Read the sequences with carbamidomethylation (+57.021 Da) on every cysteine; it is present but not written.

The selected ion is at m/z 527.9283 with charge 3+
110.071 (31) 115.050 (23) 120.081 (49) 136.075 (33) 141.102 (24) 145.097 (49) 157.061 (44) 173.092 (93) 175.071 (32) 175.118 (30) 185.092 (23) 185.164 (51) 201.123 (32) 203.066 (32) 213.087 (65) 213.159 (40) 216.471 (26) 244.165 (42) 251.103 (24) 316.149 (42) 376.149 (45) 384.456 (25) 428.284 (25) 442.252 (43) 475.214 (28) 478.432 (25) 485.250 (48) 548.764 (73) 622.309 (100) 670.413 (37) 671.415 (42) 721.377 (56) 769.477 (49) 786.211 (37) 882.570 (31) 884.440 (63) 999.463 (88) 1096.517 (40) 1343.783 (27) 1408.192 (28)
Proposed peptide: SDLVAPDYVHFYR (almost certain)
Monoisotopic mass: 1580.7623 Da
Share of listed intensity explained: 57%
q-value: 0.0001
Source protein: Ig-like domain-containing protein (LOC115589970, A0A671V6C9)
Protein positions: 1028-1040
Species: Sparus aurata
Precursor neutral mass: 1580.763 Da
Order taken from the database: S1-D2, V4-A5, F11-Y12
Peaks accounted for: 110.071 (H immonium); 120.081 (F immonium); 136.075 (Y immonium); 175.071 (a2); 175.118 (y1); 185.092 (int PD-CO); 185.164 (int LV-CO); 203.066 (b2); 213.087 (int PD); 213.159 (int LV); 316.149 (b3); 376.149 (int PDY); 475.214 (int PDYV); 485.250 (y3); 548.764 (y8(2+)); 622.309 (y4); 721.377 (y5); 884.440 (y6); 999.463 (y7); 1096.517 (y8)

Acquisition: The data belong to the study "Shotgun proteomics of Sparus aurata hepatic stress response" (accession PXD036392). Taxonomy: Sparus aurata. The sample: material: liver; trial: overcrowding; time: 54 days. The proteins had been digested by trypsin. Analysis was carried out on Q Exactive.